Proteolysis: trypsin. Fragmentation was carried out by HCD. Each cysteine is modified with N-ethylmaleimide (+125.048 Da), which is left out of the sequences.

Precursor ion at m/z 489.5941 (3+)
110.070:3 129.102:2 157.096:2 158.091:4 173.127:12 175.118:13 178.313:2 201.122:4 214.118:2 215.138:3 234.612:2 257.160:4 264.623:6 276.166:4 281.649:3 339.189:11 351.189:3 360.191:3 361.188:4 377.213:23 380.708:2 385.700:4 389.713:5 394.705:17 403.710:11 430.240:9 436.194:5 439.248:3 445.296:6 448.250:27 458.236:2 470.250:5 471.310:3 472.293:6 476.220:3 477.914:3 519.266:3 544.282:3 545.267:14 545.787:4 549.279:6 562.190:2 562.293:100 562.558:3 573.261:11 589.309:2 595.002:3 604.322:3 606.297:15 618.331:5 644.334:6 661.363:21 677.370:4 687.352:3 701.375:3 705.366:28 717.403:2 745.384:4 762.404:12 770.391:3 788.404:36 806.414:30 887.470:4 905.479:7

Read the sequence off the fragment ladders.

The precursor ion (m/z 489.5941, charge 3+) has a neutral mass of 1465.760 Da.

y series read C-terminus first; origin at water plus a proton (19.018):
y1 175.118: +156.100 = R
y2 276.166: +101.048 = T
y3 377.213: +101.047 = T
y4 448.250: +71.037 = A
y5 562.293: +114.043 = N
y6 661.363: +99.070 = V
y7 762.404: +101.041 = T
Delta mass, final y ion to intact peptide (MH+): 704.36 = residues left unassigned

The b series is read from the N-terminus and starts from a proton (1.007):
b ion 436.194: +435.187 = residues left unassigned
b ion 549.279: +113.085 = L/I
b ion 606.297: +57.018 = G
b ion 705.366: +99.069 = V
b ion 806.414: +101.048 = T
b ion 905.479: +99.065 = V

Combined: [435.187]LGVTVNATTR. These steps give only the mass of each gap. Read L as L or I.

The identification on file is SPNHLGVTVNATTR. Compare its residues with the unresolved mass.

SPNH accounts for the 435.187 gap (calc. 435.187).
Calculated mass 1465.764 Da; observed 1465.760 Da.

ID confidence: 0.99
Matched peaks: 175.12 = y1 | 276.17 = y2 | 377.21 = y3 | 448.25 = y4 | 562.29 = y5 | 281.65 = y5(2+) | 661.36 = y6 | 762.40 = y7 | 436.19 = b4 | 549.28 = b5 | 606.30 = b6 | 705.37 = b7 | 806.41 = b8 | 403.71 = b8(2+) | 905.48 = b9 | 545.79 = b11(2+) | 158.09 = y1-17 | 360.19 = y3-17 | 430.24 = y4-18 | 544.28 = y5-18 | 545.27 = y5-17 | 644.33 = y6-17 | 745.38 = y7-17 | 687.35 = b7-18 | 788.40 = b8-18 | 394.71 = b8-18(2+) | 887.47 = b9-18 | 157.10 = a2 | 677.37 = a7 | 173.13 = internal VT-28 | 201.12 = internal VT | 214.12 = internal VN | 519.27 = internal PNHLG | 618.33 = internal PNHLGV | 110.07 = immonium H